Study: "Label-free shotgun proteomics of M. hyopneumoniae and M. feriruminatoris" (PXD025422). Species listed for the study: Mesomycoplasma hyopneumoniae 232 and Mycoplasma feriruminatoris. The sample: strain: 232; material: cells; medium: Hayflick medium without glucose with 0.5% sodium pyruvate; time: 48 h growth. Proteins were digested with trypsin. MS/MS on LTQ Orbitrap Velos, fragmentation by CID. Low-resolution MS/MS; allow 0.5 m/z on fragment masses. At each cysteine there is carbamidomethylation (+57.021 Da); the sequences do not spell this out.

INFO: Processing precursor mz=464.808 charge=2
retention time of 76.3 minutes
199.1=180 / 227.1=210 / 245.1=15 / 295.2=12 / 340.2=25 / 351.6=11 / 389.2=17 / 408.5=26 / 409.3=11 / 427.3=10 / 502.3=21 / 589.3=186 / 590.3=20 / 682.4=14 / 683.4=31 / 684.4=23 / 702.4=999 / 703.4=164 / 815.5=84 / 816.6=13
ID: ILLSIIEK
Confidence in the match: 0.99
Molecular formula: C44H81N9O12
Share of listed intensity explained: 94%
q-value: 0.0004
Neutral mass: 927.601 Da
Interpreted peaks: [(702.4, "y(6)"), (227.1, "b(2)"), (589.3, "y(5)"), (199.1, "a(2)"), (703.4, "y(6) iso1"), (815.5, "y(7)"), (408.5, "y(7)²⁺"), (340.2, "b(3)"), (502.3, "y(4)"), (590.3, "y(5) iso1"), (389.2, "y(3)"), (816.6, "y(7) iso1"), (427.3, "b(4)")]